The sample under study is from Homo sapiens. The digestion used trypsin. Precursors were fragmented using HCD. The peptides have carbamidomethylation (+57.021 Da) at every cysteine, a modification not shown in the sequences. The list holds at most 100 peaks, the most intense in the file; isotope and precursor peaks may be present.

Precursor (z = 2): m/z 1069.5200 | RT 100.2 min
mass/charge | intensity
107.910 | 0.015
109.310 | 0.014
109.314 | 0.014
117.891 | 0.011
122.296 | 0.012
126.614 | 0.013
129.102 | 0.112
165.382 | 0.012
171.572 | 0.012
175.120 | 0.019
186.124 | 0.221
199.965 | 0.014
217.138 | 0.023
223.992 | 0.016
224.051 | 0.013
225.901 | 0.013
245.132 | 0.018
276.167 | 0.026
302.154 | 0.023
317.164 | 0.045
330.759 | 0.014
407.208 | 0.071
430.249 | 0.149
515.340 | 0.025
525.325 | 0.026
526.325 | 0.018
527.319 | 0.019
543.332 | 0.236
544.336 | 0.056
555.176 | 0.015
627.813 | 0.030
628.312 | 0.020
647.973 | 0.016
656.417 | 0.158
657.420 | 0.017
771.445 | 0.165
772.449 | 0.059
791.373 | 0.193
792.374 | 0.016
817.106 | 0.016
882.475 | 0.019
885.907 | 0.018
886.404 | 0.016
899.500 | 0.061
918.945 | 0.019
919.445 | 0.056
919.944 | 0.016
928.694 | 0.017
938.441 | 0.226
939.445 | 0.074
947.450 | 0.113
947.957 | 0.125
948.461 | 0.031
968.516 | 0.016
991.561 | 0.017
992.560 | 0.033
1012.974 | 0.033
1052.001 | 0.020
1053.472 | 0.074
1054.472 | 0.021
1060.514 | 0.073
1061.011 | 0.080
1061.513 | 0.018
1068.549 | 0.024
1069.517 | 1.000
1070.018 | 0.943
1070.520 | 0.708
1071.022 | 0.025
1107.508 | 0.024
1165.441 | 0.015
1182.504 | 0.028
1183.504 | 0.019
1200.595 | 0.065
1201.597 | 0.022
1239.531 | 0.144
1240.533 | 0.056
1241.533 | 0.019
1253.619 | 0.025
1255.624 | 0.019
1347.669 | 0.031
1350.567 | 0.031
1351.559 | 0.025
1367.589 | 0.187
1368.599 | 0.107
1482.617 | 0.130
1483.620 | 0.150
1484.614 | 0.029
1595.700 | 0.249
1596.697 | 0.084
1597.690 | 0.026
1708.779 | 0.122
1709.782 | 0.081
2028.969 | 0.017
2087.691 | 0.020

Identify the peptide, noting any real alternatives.
IMGKILDQGEDFPASEMTR (confident)

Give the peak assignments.
175.120 y1, 186.124 GK internal, 217.138 a2, 245.132 b2, 276.167 y2, 302.154 b3, 317.164 MGK internal, 407.208 y3, 430.249 b4, 515.340 a5, 525.325 b5-H2O, 526.325 b5-H2O isotope, 543.332 b5, 544.336 b5 isotope, 656.417 b6, 657.420 b6 isotope, 771.445 b7, 772.449 b7 isotope, 791.373 y7, 792.374 y7 isotope, 882.475 b8-NH3, 899.500 b8, 918.945 y16^2+, 938.441 y8, 939.445 y8 isotope, 947.450 y17^2+, 947.957 y17^2+ isotope, 948.461 y17^2+ 2nd isotope, 1012.974 y18^2+, 1053.472 y9, 1054.472 y9 isotope, 1060.514 precursor-H2O^2+, 1061.011 precursor-H2O^2+ isotope, 1061.513 precursor-H2O^2+ 2nd isotope, 1069.517 precursor^2+, 1070.018 precursor^2+ isotope, 1070.520 precursor^2+ 2nd isotope, 1071.022 precursor^2+ 3rd isotope, 1182.504 y10, 1183.504 y10 isotope, 1200.595 b11, 1201.597 b11 isotope, 1239.531 y11, 1240.533 y11 isotope, 1241.533 y11 2nd isotope, 1347.669 b12, 1350.567 y12-NH3, 1351.559 y12-NH3 isotope, 1367.589 y12, 1368.599 y12 isotope, 1482.617 y13, 1483.620 y13 isotope, 1484.614 y13 2nd isotope, 1595.700 y14, 1596.697 y14 isotope, 1597.690 y14 2nd isotope, 1708.779 y15, 1709.782 y15 isotope